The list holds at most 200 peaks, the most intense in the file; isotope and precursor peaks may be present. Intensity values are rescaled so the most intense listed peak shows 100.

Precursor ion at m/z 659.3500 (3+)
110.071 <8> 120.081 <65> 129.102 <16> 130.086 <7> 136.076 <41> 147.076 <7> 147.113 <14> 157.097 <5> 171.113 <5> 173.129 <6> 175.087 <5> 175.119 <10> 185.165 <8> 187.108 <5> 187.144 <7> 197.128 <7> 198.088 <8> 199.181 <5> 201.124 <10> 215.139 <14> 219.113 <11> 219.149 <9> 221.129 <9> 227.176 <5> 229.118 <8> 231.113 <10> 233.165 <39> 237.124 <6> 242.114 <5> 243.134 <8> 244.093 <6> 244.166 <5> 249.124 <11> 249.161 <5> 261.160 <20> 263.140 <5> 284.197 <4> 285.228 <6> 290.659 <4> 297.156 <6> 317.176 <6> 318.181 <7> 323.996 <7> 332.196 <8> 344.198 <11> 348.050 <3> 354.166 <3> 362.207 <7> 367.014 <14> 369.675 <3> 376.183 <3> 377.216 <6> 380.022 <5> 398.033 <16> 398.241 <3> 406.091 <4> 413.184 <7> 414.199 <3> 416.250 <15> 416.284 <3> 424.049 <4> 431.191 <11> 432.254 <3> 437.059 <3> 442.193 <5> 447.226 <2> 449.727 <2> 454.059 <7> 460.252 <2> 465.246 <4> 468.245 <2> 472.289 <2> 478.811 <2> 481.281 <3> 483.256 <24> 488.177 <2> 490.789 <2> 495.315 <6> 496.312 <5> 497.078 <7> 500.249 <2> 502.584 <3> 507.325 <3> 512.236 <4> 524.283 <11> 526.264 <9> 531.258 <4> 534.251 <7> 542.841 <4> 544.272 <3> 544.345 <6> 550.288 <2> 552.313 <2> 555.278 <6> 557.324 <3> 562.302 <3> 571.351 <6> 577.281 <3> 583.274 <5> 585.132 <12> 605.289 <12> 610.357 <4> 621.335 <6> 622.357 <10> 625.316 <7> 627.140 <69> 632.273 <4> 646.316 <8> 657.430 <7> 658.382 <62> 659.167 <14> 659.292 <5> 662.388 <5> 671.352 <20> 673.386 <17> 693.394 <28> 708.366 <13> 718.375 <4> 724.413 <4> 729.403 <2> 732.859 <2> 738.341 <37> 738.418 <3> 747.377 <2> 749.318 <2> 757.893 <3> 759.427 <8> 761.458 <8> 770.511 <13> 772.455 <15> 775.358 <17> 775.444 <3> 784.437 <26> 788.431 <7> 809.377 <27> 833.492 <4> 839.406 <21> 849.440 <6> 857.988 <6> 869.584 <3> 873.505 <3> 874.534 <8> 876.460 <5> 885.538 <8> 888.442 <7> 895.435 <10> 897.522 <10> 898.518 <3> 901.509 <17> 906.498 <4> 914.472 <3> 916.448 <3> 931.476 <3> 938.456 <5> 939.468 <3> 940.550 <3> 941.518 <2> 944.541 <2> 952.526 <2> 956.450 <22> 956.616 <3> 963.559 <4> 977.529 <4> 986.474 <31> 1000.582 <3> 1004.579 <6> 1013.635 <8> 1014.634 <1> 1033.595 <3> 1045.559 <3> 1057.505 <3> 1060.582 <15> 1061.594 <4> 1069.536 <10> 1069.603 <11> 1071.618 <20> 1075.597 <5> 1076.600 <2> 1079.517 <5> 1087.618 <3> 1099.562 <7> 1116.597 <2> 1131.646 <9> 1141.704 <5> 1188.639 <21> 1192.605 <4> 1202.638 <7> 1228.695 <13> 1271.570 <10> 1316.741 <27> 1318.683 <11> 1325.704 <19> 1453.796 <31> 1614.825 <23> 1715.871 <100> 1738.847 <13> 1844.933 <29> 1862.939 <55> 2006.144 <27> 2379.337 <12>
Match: IFTTSTHQYILFFTTR
Assignment confidence: very high
Next best: none
PTMs: none | Chemical formula: C94H138N22O25 | Precursor neutral mass: 1975.028 Da | Order not shown by the fragments: T4-S5
Assignments: 1715.871 (y14) | 120.081 (imm F) | 1862.939 (y15) | 136.076 (imm Y) | 233.165 (a2) | 1844.933 (y15-H2O) | 784.437 (y6) | 1614.825 (y13) | 1188.639 (y9) | 671.352 (y5) | 261.160 (b2) | 1325.704 (y10) | 1060.582 (y8) | 524.283 (y4) | 344.198 (b3-H2O) | 175.119 (y1) | 897.522 (y7) | 110.071 (imm H) | 362.207 (b3) | 849.440 (y14-H2O 2+) | 377.216 (y3) | 1079.517 (b9) | 531.258 (b9-H2O 2+) | 1192.605 (b10) | 1061.594 (y8 isotope) | 898.518 (y7 isotope) | 916.448 (b8) | 449.727 (b8-H2O 2+) | 550.288 (b5)

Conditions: The digestion used trypsin. Instrument | Orbitrap Exploris 480.